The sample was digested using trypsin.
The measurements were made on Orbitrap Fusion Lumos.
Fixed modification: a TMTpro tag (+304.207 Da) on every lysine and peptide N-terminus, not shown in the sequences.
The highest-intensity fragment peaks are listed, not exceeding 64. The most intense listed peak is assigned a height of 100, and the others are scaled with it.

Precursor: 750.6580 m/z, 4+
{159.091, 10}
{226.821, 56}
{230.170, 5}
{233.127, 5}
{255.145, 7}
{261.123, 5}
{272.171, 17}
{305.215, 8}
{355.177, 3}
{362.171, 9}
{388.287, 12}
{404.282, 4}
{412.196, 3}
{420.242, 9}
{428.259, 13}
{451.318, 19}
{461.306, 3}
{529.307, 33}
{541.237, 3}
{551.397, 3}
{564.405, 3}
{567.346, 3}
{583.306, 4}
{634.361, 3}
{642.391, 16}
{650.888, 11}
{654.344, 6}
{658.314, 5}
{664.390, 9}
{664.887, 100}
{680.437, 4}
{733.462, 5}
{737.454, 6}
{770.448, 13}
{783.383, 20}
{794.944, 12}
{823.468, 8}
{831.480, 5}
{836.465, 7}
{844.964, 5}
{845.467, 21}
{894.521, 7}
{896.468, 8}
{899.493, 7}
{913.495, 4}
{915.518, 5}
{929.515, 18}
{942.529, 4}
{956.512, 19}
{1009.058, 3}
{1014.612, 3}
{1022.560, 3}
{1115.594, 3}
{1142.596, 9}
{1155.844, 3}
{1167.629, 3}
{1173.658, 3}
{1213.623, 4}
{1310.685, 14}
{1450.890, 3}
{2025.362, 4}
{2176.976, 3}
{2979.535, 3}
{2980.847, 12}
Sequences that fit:
#1 DYAEIKPYTPAWGEQITGVPR, 0.99
Calculated monoisotopic mass: 2998.6050 Da
Intensity explained: 65%
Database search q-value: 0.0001
Order not fixed by the main ion series: P7-Y8, G18-V19, P20-R21
Peak identities: b6++ 664.887, y5+ 529.307, b9++ 845.467, b4+ 783.383, y9+ 956.512, b11++ 929.515, y2+ 272.171, y6+ 642.391, y12+ 1310.685, y4+ 428.259, y7+ 770.448, b8++ 794.944, Imm-W 159.091, y10+ 1142.596, int. PYT 362.171, b1+ 420.242, b5+ 896.468, whole tag 305.215, y8+ 899.493, b9-H2O++ 836.465, y2-NH3+ 255.145, b3+ 654.344, int. PY 261.123, int. PY-CO 233.127, b2+ 583.306, y11+ 1213.623, y18++ 1173.658, b12++ 1022.560, b14++ 1115.594, int. PAW 355.177, int. PAWGE 541.237, int. PAWG 412.196